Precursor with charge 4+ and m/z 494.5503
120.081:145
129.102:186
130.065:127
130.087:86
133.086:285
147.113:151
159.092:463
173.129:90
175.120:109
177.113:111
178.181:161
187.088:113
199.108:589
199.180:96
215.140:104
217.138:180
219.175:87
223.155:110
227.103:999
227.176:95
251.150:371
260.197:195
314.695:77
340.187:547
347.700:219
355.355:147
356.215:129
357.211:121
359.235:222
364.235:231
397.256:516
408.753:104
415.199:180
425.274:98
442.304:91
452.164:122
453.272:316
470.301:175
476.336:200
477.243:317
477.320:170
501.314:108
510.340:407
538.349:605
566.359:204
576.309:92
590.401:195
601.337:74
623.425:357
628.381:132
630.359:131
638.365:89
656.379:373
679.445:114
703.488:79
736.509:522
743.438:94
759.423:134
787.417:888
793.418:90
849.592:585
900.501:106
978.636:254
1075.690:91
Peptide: KLDLWMLPEILIIHLK
Match confidence: 0.99
Modified residues: none
Calculated monoisotopic mass: 1974.1740 Da
Error: -1.0 ppm
Intensity explained: 73%
Organism: Homo sapiens
Neutral mass: 1974.172 Da
Matched peaks: 129.102 (y(1)-H2O) | 130.087 (y(1)-NH3) | 147.113 (y(1)) | 159.092 (immonium W) | 199.108 (internal PE-CO) | 199.180 (internal IL-CO) | 223.155 (internal IH-CO) | 227.103 (internal PE) | 227.176 (internal IL) | 251.150 (internal IH) | 260.197 (y(2)) | 340.187 (b(3)-NH3) | 357.211 (b(3)) | 359.235 (y(9)+++) | 364.235 (internal IIH) | 397.256 (y(3)) | 415.199 (internal DLW) | 442.304 (a(4)) | 453.272 (b(4)-NH3) | 470.301 (b(4)) | 477.320 (internal LIIH) | 510.340 (y(4)) | 538.349 (y(9)++) | 566.359 (internal PEILI) | 623.425 (y(5)) | 628.381 (a(5)) | 638.365 (b(5)-H2O) | 656.379 (b(5)) | 736.509 (y(6)) | 759.423 (a(6)) | 787.417 (b(6)) | 849.592 (y(7)) | 900.501 (b(7)) | 978.636 (y(8)) | 1075.690 (y(9))

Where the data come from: Organism of origin: Homo sapiens. Sample conditions: run type: fraction series; strain: HEK293; material: cells; dose: 250 µg peptide; fraction: 06. Digest: trypsin. Fragmentation by HCD.